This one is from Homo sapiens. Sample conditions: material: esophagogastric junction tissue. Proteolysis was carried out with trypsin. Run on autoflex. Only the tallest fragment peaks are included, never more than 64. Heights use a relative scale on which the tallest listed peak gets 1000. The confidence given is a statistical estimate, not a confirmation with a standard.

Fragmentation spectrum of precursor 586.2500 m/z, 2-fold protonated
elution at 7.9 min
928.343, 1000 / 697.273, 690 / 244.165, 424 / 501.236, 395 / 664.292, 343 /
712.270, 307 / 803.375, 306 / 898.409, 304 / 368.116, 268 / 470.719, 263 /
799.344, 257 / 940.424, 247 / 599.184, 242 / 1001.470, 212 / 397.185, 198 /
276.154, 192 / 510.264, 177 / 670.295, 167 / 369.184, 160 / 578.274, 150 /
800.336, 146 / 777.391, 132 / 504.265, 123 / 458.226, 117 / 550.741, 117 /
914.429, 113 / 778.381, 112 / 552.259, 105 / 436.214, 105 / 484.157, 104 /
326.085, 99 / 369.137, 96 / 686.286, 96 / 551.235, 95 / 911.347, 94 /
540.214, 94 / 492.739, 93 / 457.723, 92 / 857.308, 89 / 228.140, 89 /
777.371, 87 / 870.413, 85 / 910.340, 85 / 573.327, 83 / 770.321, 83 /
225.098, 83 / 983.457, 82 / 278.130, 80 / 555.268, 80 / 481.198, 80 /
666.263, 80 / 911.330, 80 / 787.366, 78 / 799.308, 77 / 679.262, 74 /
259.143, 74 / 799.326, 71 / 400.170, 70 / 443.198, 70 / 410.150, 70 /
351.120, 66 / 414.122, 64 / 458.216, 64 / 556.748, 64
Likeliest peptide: AC(cam)HDDITDPK (confident)
Formula: C47H74N14O19S
Theoretical neutral mass: 1170.4975 Da
Bonds covered: 7 of 9
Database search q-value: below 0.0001
Precursor neutral mass: 1170.485 Da
Order not shown by the fragments: T7-D8, P9-K10
Peak identities:
- 244.17: y2
- 573.33: y5
- 803.38: y7
- 940.42: y8
- 470.72: y8++
- 550.74: y9++
- 369.14: b3
- 484.16: b4
- 599.18: b5
- 712.27: b6
- 928.34: b8
- 351.12: b3-H2O
- 910.34: b8-H2O
- 368.12: HDD internal
- 911.35: b8-H2O isotope